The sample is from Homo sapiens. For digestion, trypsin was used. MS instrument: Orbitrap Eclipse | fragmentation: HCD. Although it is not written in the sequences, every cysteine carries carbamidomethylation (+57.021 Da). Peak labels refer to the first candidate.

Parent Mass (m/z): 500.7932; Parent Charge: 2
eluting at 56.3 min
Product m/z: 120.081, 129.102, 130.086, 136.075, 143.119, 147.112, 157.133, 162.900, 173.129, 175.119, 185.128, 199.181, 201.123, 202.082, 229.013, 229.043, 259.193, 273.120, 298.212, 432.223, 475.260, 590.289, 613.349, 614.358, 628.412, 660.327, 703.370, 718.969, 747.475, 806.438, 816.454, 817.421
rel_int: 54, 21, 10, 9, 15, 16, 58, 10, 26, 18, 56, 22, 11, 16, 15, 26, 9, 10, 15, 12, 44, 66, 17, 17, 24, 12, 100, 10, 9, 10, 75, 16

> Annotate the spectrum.
175.119: y1, 475.260: y4, 590.289: y5, 703.370: y6, 816.454: y7, 185.128: b2, 298.212: b3, 613.349: b6, 157.133: a2

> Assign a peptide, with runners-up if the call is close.
- ALILDSVNR: 99%

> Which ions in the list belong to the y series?
y1, y4, y5, y6 and y7.

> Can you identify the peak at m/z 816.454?
Peak at m/z 816.454, assigned y7: the last 7 residues (ILDSVNR), charge 1+.

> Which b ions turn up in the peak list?
b2, b3 and b6.

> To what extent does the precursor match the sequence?
The theoretical m/z is 500.7929, which gives an error of +0.6 ppm.